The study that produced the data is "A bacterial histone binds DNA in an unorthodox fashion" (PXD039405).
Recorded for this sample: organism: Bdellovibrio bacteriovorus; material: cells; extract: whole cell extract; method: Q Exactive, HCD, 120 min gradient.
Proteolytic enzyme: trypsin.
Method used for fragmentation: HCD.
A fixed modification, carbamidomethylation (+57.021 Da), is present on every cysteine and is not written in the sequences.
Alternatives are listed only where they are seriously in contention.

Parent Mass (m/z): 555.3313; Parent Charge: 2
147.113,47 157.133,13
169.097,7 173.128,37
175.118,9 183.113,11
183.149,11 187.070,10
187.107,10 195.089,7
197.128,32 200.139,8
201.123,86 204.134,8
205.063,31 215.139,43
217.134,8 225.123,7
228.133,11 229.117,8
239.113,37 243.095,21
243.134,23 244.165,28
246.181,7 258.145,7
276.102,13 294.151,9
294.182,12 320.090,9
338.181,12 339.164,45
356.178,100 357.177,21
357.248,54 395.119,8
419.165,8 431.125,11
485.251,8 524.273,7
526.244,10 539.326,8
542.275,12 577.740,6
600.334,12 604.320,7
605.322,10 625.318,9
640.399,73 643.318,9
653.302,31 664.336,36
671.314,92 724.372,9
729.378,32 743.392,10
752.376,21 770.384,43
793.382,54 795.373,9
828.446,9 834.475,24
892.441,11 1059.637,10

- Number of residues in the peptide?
  It has 10 residues.

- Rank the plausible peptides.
  ELNLPSVPLK
ID confidence: fairly confident

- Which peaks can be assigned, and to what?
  {"147.113": "y1", "215.139": "a2", "225.123": "b2-H2O", "243.134": "b2", "339.164": "b3-H2O", "357.177": "b3", "357.248": "y3", "640.399": "y6"}

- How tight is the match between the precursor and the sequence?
  By calculation the m/z is 555.3319, which means an error of -1.0 ppm.

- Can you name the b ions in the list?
  b2 and b3.

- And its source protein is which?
  Hydroxyacylglutathione hydrolase (gloB, Q6ML19, Bdellovibrio bacteriovorus), residues 213 to 222.